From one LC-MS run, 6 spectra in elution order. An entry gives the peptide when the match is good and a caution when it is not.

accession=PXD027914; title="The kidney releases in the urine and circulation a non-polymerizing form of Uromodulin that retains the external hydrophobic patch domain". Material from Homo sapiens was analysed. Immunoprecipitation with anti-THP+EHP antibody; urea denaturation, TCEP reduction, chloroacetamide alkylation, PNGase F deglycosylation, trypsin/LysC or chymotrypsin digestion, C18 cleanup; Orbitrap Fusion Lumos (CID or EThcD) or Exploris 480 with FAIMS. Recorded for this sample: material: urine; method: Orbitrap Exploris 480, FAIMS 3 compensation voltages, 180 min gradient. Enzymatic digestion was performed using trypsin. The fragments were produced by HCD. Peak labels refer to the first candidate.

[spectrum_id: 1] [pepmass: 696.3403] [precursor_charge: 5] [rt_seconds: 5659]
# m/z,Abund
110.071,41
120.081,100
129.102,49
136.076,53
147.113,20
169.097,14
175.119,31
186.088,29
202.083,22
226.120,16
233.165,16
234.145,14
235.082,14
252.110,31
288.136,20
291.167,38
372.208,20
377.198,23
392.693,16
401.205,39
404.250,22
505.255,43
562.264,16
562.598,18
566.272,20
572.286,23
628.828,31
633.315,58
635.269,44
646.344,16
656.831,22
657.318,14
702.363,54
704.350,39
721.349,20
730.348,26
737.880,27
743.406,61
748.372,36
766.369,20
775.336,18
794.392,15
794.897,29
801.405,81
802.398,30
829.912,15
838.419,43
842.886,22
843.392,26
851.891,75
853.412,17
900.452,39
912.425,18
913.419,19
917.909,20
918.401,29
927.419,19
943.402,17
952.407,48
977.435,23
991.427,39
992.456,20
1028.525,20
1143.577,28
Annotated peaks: 120.081 is immonium F, 851.891 is b13²⁺, 702.363 is y12²⁺, 136.076 is immonium Y, 129.102 is y1-H2O, 838.419 is y15²⁺, 110.071 is immonium H, 900.452 is y8, 291.167 is y3, 628.828 is y11²⁺, 186.088 is int(NA), 794.897 is y14²⁺, 1143.577 is y10, 737.880 is y13²⁺, 843.392 is b13-NH3²⁺, 730.348 is b11²⁺, 572.286 is y10²⁺, 656.831 is b10-H2O²⁺, 202.083 is int(SN), 842.886 is b13-H2O²⁺, 404.250 is y4, 721.349 is b11-H2O²⁺, 288.136 is a2, 1028.525 is y9, 147.113 is y1, 794.392 is b12²⁺, 829.912 is y15-NH3²⁺, 234.145 is y2, 657.318 is b10-NH3²⁺
Match: EWEKELHHLQEQN[Deamidated]VSNAFLDKGEFYIGSK via the M+1 peak, probability 80%; else EWEKELHHLQEQ[Deamidated]NVSNAFLDKGEFYIGSK via the M+1 peak, probability 10%

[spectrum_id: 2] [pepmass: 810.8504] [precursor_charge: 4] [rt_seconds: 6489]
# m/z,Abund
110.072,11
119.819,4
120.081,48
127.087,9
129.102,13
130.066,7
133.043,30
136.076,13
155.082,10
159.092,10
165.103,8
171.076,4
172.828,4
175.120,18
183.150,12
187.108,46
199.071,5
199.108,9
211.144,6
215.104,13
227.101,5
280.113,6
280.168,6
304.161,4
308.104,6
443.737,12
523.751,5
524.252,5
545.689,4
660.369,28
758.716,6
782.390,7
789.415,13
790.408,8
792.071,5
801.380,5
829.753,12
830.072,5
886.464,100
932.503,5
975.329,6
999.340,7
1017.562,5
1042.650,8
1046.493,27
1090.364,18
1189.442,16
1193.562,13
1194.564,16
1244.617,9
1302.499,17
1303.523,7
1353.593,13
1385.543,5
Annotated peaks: 886.464 is y8, 120.081 is immonium F, 187.108 is a2, 133.043 is immonium C(cam), 660.369 is y6, 1046.493 is y9, 175.120 is y1, 1090.364 is b9, 1302.499 is b11, 1194.564 is y10 isotope, 1189.442 is b10, 1193.562 is y10, 789.415 is y7, 215.104 is b2, 1353.593 is y11, 443.737 is y8²⁺, 183.150 is int(PL-CO), 110.072 is immonium H, 155.082 is int(GP), 199.108 is int(PE-CO), 127.087 is int(GP-CO), 211.144 is int(PL), 524.252 is y9²⁺ isotope, 1385.543 is b12-H2O, 523.751 is y9²⁺, 227.101 is int(PE), 304.161 is y2, 545.689 is b9²⁺
Match: N[Deamidated]VSEC[Carbamidomethyl]SHDC[Carbamidomethyl]VLTSEGPLC[Carbamidomethyl]FC[Carbamidomethyl]PEGSVLER via the M+1 peak, probability 90%

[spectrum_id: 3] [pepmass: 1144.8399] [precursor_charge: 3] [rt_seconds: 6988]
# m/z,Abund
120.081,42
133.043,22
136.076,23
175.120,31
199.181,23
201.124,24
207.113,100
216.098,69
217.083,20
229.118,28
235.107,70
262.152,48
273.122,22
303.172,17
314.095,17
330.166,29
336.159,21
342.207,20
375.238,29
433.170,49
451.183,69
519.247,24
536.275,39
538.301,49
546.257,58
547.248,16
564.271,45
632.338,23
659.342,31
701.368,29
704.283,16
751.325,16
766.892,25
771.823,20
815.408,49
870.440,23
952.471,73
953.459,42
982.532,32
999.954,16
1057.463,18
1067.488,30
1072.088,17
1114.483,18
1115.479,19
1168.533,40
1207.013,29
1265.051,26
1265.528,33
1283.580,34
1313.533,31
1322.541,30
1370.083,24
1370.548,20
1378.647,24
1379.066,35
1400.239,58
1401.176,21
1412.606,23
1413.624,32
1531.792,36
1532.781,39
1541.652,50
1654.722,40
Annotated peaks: 207.113 is a2, 952.471 is y7, 235.107 is b2, 451.183 is b4, 546.257 is b5-H2O, 1541.652 is y12, 815.408 is y6, 538.301 is y4, 433.170 is b4-H2O, 262.152 is y2, 564.271 is b5, 120.081 is immonium F, 1654.722 is y13, 1168.533 is y9, 536.275 is a5, 1283.580 is y10, 175.120 is y1, 1313.533 is y22-NH3²⁺, 659.342 is b6-H2O, 1067.488 is y8, 375.238 is y3, 701.368 is y5, 1207.013 is y20²⁺, 330.166 is int(TDL), 229.118 is int(DL), 201.124 is int(IS), 1370.083 is y23-NH3²⁺, 1412.606 is y11, 136.076 is immonium Y, 336.159 is b3, 342.207 is int(DLL), 217.083 is int(TD), 1114.483 is y18²⁺, 999.954 is y16²⁺
Match: SFTDLLLDDGQDNN[Deamidated]TQIEEDTDHNYYISR, probability 55%; else SFTDLLLDDGQDN[Deamidated]NTQIEEDTDHNYYISR, probability 25%; else SFTDLLLDDGQDNNTQ[Deamidated]IEEDTDHNYYISR, probability 10%
Localization is not certain.

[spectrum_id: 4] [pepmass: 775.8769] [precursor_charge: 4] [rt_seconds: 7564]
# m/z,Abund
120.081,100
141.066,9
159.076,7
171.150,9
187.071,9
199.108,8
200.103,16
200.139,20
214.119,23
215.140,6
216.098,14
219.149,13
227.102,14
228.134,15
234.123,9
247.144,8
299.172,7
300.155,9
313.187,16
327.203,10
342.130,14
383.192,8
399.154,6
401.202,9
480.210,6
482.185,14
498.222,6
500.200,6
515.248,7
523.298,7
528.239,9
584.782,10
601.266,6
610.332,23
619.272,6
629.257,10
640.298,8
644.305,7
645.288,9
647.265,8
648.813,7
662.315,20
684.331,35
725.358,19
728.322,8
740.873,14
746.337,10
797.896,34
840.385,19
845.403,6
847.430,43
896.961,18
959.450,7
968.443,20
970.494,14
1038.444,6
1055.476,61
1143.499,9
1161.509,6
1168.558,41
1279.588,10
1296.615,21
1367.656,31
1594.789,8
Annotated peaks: 120.081 is immonium F, 1055.476 is y9, 847.430 is y15²⁺, 1168.558 is y10, 684.331 is y12²⁺, 797.896 is y14²⁺, 1367.656 is y12, 610.332 is y5, 214.119 is int(VN), 1296.615 is y11, 968.443 is y8, 662.315 is b6, 200.139 is int(NI-CO), 840.385 is y7, 725.358 is y6, 896.961 is y16²⁺, 313.187 is int(VVN), 200.103 is int(AQ), 228.134 is int(NI), 216.098 is int(TN), 970.494 is y17²⁺, 740.873 is y13²⁺, 227.102 is int(PE), 342.130 is int(PEN[Deamidated]), 219.149 is int(FV-CO), 327.203 is int(VNI), 1279.588 is y11-NH3, 584.782 is y10²⁺, 1143.499 is b11-H2O, 300.155 is b3, 528.239 is y9²⁺, 187.071 is b2, 401.202 is b4, 645.288 is b6-NH3, 647.265 is int(PEN[Deamidated]GTF), 383.192 is b4-H2O, 1594.789 is y14, 247.144 is int(FV), 199.108 is int(PE-CO), 640.298 is y11-NH3²⁺, 644.305 is b6-H2O, 648.813 is y11²⁺, 299.172 is int(NIA), 159.076 is a2, 523.298 is y4, 515.248 is b5, 500.200 is int(PEN[Deamidated]GT), 399.154 is int(PEN[Deamidated]G), 498.222 is b5-NH3, 1038.444 is y9-NH3, 1161.509 is b11, 215.140 is int(LT)
Match: AN[Deamidated]LTNFPEN[Deamidated]GTFVVNIAQLSQDDSGRYK, probability 98%

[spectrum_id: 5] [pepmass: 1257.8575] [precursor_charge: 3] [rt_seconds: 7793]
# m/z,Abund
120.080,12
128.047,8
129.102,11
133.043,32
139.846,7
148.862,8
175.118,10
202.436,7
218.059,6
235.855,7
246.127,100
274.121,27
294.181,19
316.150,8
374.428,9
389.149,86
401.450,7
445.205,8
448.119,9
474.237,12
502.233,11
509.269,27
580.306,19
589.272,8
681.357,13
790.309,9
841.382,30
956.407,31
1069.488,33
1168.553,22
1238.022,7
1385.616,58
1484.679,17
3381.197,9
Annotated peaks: 246.127 is a2, 389.149 is b3, 1385.616 is y12, 1069.488 is y9, 133.043 is a1, 956.407 is y8, 841.382 is y7, 274.121 is b2, 509.269 is y4, 1168.553 is y10, 294.181 is y2, 580.306 is y5, 1484.679 is y13, 681.357 is y6, 120.080 is immonium F, 474.237 is a4, 502.233 is b4, 129.102 is y1-H2O, 589.272 is b5, 316.150 is int(DLS), 218.059 is int(GC[Carbamidomethyl])
Match: C[Carbamidomethyl]IDLSFVC[Carbamidomethyl]DGDKDC[Carbamidomethyl]VDGSDEVGC[Carbamidomethyl]VLN[Deamidated]C[Carbamidomethyl]TASQFK, probability 90%

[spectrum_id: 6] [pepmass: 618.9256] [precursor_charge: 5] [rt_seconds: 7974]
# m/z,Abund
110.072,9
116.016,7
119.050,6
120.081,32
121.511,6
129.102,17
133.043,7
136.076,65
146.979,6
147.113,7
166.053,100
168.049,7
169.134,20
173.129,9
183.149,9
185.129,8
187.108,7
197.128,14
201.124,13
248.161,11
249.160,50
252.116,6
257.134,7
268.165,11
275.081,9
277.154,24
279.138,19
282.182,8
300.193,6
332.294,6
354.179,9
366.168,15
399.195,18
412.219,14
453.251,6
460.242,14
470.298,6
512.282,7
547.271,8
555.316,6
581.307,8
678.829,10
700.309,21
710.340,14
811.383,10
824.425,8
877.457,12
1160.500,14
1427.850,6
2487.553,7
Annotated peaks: 136.076 is immonium Y, 120.081 is immonium F, 129.102 is y1-H2O, 1160.500 is y10, 460.242 is y4, 710.340 is y6, 201.124 is b2, 248.161 is y2, 811.383 is y7, 678.829 is y12²⁺, 173.129 is a2, 354.179 is int(PQQ), 547.271 is y5, 282.182 is b3-H2O, 147.113 is y1, 470.298 is b5, 300.193 is b3
Match: VTVLGVATAPQQVLSNGVPVSN[Deamidated]FTYSPDTK, probability 85%